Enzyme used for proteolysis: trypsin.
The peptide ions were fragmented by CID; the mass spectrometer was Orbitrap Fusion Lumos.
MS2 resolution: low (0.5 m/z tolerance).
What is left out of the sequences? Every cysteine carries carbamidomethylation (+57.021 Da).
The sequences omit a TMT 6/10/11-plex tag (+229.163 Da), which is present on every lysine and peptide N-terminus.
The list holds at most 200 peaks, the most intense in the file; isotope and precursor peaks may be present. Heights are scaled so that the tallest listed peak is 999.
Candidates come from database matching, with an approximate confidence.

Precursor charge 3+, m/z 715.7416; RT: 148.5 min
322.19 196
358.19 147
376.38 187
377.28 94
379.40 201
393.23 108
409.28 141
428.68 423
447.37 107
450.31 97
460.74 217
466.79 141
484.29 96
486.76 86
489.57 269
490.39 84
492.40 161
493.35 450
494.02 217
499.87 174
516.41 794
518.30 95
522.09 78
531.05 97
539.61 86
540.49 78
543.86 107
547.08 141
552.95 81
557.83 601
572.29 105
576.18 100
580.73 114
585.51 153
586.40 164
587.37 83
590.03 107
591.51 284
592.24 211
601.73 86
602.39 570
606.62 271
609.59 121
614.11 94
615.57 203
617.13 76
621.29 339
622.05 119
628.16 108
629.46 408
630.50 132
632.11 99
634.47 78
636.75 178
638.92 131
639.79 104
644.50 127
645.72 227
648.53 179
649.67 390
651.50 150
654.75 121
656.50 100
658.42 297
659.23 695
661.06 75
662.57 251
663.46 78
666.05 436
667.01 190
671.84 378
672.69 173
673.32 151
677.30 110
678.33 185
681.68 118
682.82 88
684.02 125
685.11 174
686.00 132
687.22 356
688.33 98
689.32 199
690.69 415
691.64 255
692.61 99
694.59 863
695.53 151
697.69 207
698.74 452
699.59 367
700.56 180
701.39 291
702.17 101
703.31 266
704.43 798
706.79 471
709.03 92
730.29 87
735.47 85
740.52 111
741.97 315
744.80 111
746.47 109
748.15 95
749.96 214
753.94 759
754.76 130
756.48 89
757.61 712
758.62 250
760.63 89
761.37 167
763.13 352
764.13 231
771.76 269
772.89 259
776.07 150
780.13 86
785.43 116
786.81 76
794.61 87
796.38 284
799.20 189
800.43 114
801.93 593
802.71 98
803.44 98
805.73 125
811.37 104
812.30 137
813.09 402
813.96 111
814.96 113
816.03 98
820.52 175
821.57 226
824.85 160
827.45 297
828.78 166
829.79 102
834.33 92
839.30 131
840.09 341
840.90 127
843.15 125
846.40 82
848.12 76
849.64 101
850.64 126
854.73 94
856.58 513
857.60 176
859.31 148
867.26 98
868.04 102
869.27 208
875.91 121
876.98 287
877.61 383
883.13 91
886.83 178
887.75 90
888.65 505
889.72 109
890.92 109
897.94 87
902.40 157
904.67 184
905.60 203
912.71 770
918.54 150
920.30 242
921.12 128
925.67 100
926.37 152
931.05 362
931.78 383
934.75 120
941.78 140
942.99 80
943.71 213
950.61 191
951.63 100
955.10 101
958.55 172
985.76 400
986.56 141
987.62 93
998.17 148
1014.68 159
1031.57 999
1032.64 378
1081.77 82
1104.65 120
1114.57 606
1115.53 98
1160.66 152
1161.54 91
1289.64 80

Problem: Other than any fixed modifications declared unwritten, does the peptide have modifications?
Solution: None.

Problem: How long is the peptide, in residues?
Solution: 17 amino acid residues.

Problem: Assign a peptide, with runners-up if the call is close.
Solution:
1) FPLAVVEEPITVEVAFR	0.99

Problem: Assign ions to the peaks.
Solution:
* 322.19 = y2 +FR
* 393.23 = y3 +A
* 492.40 = y4 +V
* 621.29 = y5 +E
* 821.57 = y7 +TV
* 1031.57 = y9 +PI
* 516.41 = y9++
* 1160.66 = y10 +E
* 1289.64 = y11 +E
* 780.13 = y14++ +AVV
* 658.42 = b4
* 757.61 = b5 +V
* 856.58 = b6 +V
* 985.76 = b7 +E
* 1114.57 = b8 +E
* 557.83 = b8++
* 606.62 = b9++ +P
* 763.13 = b12++ +ITV
* 912.71 = b15++ +EVA
* 758.62 = b5 13C
* 857.60 = b6 13C
* 1032.64 = y9 13C
* 1115.53 = b8 13C
* 1161.54 = y10 13C